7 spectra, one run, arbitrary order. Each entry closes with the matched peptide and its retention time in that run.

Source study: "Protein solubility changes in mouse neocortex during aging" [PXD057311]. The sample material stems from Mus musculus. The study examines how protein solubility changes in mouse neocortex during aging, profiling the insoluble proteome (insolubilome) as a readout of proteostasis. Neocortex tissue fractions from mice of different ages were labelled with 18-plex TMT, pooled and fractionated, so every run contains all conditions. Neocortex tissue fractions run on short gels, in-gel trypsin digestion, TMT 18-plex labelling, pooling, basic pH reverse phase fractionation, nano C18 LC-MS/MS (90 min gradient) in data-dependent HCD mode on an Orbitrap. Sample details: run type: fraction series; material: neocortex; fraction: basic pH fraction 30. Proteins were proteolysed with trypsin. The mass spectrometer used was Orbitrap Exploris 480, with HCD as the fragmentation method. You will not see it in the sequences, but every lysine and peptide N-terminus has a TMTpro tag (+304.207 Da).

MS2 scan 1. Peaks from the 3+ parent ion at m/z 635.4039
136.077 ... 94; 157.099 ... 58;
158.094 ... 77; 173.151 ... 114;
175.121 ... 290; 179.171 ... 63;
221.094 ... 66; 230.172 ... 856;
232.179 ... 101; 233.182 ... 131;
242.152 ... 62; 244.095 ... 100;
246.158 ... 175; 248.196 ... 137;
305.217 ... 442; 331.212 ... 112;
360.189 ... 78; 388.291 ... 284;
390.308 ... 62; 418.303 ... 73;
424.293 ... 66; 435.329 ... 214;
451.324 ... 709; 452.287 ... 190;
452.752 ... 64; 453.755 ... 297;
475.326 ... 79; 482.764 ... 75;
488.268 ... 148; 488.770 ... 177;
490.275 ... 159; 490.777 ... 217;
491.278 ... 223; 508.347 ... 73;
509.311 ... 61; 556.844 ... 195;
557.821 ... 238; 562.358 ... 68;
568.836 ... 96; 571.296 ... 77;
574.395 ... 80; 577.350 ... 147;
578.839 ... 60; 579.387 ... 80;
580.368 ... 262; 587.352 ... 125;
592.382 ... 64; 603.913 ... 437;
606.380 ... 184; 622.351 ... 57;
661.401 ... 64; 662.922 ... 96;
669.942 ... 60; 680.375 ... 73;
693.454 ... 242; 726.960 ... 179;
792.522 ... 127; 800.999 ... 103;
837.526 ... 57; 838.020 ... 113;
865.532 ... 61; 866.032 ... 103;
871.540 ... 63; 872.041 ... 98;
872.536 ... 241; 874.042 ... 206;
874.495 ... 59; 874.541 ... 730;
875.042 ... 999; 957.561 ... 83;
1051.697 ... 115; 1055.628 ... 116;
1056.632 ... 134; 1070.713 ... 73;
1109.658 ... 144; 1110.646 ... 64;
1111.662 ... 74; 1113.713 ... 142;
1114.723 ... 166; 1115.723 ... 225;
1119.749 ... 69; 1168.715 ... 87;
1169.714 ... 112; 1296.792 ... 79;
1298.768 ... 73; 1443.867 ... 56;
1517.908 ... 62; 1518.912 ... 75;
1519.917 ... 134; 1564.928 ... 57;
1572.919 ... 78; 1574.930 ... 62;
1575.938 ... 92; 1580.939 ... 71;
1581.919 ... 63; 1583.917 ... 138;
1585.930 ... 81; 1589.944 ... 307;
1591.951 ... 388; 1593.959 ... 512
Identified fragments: cleaved tag at 305.22; a1 at 424.29; y1 at 451.32; b1 at 452.29; b2 at 509.31; b5++ at 556.84; y2-H2O at 562.36; y2 at 580.37; y5-H2O++ at 603.91; b6++ at 606.38; b7++ at 662.92; y6++ at 669.94; b4 at 680.38; y3 at 693.45; y8++ at 726.96; y4 at 792.52
Putative peptide: FGGNKVIEK 0.99
Retention time: 72.0 min

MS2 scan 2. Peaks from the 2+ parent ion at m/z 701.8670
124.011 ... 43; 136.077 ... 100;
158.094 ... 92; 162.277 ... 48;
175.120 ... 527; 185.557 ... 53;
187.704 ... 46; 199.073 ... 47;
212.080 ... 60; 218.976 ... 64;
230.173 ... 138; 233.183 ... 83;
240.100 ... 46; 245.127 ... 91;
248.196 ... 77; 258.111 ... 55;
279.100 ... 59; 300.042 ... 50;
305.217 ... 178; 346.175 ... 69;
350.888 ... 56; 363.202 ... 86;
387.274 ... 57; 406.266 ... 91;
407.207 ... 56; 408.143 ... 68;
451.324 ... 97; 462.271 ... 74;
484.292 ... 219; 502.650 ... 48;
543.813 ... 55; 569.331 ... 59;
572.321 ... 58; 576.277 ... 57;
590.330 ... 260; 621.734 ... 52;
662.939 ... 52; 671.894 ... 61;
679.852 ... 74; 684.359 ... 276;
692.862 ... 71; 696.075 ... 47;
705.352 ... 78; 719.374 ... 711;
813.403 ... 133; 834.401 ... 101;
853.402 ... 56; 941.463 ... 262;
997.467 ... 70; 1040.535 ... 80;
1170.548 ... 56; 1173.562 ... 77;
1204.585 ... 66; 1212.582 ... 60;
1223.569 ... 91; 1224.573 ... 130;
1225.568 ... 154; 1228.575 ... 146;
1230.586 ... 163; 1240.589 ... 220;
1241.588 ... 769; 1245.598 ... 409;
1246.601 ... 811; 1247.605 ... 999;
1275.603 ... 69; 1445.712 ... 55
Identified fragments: imm Y at 136.08; y1-NH3 at 158.09; y1 at 175.12; y2-NH3 at 245.13; cleaved tag at 305.22; y3-NH3 at 346.18; y3 at 363.20; b1 at 406.27; internal YDE at 408.14; y4 at 462.27; b2 at 569.33; y5-H2O at 572.32; y5 at 590.33; b3 at 684.36; prec-H2O++ at 692.86; y6 at 719.37; b4 at 813.40; y7 at 834.40; b5 at 941.46; y8 at 997.47; b6 at 1040.54
Putative peptide: TYDEQVTSR 0.99
Retention time: 27.7 min

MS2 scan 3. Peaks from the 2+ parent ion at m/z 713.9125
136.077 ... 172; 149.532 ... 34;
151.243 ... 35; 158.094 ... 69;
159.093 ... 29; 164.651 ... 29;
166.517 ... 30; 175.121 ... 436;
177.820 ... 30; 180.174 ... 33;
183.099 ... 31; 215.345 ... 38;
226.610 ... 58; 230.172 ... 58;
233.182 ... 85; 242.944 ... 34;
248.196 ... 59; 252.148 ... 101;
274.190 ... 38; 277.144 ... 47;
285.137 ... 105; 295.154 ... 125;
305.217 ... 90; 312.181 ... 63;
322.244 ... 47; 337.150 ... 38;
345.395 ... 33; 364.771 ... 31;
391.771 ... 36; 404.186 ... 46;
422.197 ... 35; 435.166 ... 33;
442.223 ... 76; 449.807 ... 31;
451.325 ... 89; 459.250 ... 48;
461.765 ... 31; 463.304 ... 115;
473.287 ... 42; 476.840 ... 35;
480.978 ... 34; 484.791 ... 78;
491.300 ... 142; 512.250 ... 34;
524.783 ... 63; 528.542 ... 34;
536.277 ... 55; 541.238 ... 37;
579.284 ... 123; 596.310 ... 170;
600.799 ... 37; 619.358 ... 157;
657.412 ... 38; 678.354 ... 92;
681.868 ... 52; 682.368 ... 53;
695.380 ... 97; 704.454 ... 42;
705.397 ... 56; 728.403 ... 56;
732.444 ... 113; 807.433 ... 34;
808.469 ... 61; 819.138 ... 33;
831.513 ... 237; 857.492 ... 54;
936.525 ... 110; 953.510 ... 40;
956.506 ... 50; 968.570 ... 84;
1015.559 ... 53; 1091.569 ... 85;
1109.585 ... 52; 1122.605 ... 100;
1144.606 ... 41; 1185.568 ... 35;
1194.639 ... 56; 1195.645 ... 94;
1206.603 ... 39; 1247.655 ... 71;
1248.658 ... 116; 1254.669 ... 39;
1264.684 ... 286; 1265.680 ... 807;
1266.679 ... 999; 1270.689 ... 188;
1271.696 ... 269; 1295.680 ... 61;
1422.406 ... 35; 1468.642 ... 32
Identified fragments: y1-NH3 at 158.09; imm W at 159.09; y1 at 175.12; y2-NH3 at 295.15; cleaved tag at 305.22; y2 at 312.18; internal HFH at 422.20; y3-NH3 at 442.22; y3 at 459.25; a1 at 463.30; b5++ at 484.79; b1 at 491.30; y4-NH3 at 579.28; y4 at 596.31; b2 at 619.36; y5-NH3 at 678.35; y5 at 695.38; a3 at 704.45; prec-NH3++ at 705.40; b3 at 732.44; y6 at 808.47; b4 at 831.51; y7 at 936.53; b5 at 968.57
Putative peptide: WQIVHFHR 0.99
Retention time: 58.8 min

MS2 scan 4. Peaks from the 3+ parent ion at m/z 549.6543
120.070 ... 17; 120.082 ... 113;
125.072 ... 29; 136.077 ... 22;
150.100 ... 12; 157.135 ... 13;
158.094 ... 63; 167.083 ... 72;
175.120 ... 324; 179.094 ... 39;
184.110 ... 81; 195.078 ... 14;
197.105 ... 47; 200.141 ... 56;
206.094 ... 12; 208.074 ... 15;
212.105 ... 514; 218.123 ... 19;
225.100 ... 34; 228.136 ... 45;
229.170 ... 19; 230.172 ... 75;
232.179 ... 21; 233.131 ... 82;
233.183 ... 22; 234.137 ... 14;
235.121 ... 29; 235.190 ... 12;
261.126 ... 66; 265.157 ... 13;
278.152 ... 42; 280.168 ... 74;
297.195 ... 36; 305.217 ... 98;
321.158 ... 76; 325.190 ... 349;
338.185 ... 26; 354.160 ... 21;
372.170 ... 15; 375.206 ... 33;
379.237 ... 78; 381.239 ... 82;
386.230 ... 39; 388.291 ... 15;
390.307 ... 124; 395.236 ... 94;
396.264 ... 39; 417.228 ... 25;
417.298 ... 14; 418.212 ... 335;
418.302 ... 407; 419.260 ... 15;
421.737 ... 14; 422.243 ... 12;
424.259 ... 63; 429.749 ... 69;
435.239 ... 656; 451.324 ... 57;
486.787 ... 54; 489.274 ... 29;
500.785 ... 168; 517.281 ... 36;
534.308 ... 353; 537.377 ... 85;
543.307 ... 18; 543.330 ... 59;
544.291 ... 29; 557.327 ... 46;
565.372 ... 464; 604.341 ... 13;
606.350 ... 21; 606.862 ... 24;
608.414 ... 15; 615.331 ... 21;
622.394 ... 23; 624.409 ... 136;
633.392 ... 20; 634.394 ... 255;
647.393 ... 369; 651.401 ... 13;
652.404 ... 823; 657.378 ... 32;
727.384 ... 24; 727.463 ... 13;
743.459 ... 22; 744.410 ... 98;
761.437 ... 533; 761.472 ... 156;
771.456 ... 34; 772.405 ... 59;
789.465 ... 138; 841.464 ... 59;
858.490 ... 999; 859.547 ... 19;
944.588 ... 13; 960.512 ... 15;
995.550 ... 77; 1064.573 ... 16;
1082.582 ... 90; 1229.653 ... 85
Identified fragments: imm F at 120.08; imm Y at 136.08; y1-NH3 at 158.09; y1 at 175.12; internal PN-CO at 184.11; internal SH-CO at 197.11; internal NI-CO at 200.14; internal PN at 212.11; y3++ at 218.12; internal SH at 225.10; internal NI at 228.14; internal PY-CO at 233.13; internal HP at 235.12; internal PY at 261.13; cleaved tag at 305.22; y2-NH3 at 321.16; internal PNI at 325.19; y2 at 338.19; internal FSH-H2O at 354.16; internal FSH at 372.17; b4-H2O++ at 386.23; a1 at 390.31; b4++ at 395.24; y3-H2O at 417.23; y3-NH3 at 418.21; b1 at 418.30; internal PNIV at 424.26; y7++ at 429.75; y3 at 435.24; b6++ at 500.79; y4-NH3 at 517.28; y4 at 534.31; a2 at 537.38; b7++ at 557.33; b2 at 565.37; b8++ at 606.86; y10++ at 615.33; a3 at 624.41; b3-H2O at 634.39; y5 at 647.39; b3 at 652.40; y6-NH3 at 744.41; y6 at 761.44; a4 at 761.47; b4-H2O at 771.46; b4 at 789.47; y7-NH3 at 841.46; y7 at 858.49; y8 at 995.55; y9-H2O at 1064.57; y9 at 1082.58; y10 at 1229.65
Putative peptide: LFSHPNIVPYR 0.99
Retention time: 87.9 min

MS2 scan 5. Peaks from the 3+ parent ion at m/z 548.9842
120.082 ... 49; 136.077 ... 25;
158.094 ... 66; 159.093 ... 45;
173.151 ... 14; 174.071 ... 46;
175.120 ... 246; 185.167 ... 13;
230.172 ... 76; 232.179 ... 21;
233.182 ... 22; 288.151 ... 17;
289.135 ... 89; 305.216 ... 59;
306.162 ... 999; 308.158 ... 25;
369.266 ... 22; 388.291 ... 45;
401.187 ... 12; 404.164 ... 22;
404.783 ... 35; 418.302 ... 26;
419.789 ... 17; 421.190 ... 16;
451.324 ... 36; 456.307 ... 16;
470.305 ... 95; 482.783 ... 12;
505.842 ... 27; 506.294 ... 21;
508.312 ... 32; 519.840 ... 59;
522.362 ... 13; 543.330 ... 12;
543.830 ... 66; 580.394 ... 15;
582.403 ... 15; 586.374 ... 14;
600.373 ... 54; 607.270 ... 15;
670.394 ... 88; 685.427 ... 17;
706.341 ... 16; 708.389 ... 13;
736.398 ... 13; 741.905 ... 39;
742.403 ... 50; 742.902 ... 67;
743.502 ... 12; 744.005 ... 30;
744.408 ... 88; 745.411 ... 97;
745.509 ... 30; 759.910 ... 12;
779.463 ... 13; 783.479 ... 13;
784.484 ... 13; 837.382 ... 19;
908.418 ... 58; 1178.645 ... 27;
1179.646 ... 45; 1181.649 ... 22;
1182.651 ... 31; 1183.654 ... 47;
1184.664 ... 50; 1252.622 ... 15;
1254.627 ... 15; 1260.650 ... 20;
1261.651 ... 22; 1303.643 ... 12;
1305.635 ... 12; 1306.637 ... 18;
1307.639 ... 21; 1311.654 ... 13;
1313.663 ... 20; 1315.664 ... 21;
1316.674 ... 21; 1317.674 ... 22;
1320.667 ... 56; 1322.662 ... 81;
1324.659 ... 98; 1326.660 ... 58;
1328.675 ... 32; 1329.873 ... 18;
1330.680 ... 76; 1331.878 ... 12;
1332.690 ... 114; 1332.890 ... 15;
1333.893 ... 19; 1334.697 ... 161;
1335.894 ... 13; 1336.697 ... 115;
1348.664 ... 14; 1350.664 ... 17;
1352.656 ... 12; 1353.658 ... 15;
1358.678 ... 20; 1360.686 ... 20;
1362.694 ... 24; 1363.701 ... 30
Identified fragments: y1-NH3 at 158.09; imm W at 159.09; y1 at 175.12; y2-H2O at 288.15; y2-NH3 at 289.14; cleaved tag at 305.22; y2 at 306.16; b1++ at 369.27; internal VWD at 401.19; y3-NH3 at 404.16; b2++ at 404.78; y3 at 421.19; b3++ at 470.31; b4++ at 519.84; y4 at 607.27; b6++ at 670.39; y5 at 706.34; y6 at 837.38; y7 at 908.42
Putative peptide: KAMVWDMR 0.99
Retention time: 77.4 min

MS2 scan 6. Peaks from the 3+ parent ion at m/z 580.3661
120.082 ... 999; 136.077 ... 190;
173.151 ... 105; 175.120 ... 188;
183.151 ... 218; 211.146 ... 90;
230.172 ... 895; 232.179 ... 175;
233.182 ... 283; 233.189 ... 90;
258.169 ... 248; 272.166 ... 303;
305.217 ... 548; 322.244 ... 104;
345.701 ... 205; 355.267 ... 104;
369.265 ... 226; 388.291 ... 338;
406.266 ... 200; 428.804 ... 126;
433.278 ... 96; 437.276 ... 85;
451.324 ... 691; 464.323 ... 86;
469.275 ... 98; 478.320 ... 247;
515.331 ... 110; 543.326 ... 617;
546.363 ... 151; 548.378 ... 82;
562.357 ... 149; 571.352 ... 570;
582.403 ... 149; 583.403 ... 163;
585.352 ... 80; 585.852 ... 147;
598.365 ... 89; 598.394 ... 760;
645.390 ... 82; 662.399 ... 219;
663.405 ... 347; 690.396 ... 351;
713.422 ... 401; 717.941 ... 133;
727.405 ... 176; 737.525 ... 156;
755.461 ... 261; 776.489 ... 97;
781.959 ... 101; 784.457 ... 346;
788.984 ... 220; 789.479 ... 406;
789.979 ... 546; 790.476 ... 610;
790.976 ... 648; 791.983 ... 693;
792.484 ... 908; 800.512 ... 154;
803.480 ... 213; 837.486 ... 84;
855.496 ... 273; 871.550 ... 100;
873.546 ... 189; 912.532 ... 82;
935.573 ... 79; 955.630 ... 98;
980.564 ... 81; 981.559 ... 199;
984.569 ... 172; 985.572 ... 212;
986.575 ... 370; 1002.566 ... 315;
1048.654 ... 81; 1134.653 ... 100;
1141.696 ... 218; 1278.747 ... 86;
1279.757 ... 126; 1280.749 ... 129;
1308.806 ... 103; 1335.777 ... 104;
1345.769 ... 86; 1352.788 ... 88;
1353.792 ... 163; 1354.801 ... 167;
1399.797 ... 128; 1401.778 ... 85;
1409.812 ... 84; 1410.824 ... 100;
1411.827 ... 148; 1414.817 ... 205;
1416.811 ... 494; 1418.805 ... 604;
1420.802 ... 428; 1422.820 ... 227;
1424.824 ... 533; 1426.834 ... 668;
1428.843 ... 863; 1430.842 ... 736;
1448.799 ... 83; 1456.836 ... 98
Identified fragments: imm F at 120.08; cleaved tag at 305.22; b1++ at 369.27; y1 at 451.32; b3++ at 478.32; b5++ at 571.35; y2 at 598.39; y3 at 713.42; b1 at 737.53; y4 at 784.46; y5-H2O at 837.49; y5 at 855.50; b3 at 955.63; y6 at 1002.57; b5 at 1141.70
Putative peptide: KFAADFK 0.99
Probably mixed in: QIFLGGVDKR [z=3] - y1 at 175.12; b2 at 546.36; y6 at 935.57; y7 at 1048.65; b8 at 1134.65; y9 at 1308.81
Retention time: 77.2 min

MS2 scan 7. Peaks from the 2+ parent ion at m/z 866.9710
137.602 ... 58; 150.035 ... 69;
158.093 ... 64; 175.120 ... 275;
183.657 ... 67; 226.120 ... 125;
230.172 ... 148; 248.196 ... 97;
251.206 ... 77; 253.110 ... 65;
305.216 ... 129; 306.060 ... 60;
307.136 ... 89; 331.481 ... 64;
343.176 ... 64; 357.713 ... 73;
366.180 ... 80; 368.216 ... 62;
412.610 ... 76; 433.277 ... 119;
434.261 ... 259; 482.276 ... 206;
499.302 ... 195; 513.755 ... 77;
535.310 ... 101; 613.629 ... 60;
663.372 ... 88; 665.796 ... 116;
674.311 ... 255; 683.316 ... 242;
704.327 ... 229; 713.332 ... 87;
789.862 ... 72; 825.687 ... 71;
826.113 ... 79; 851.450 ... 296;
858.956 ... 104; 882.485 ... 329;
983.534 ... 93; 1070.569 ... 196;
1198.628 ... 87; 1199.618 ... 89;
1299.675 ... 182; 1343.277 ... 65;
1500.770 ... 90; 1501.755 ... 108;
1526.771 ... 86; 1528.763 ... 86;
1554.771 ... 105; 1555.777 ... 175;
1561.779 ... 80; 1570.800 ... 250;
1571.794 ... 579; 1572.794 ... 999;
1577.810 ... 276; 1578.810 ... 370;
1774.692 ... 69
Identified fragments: y1-NH3 at 158.09; y1 at 175.12; cleaved tag at 305.22; b1 at 434.26; y4-NH3 at 482.28; y4 at 499.30; b2 at 535.31; b3 at 663.37; b5 at 851.45; y8 at 882.49; y9 at 983.53; y10 at 1070.57; y11 at 1198.63; y12 at 1299.68
Putative peptide: ETQSTPQSAPQVR 0.99
Retention time: 26.8 min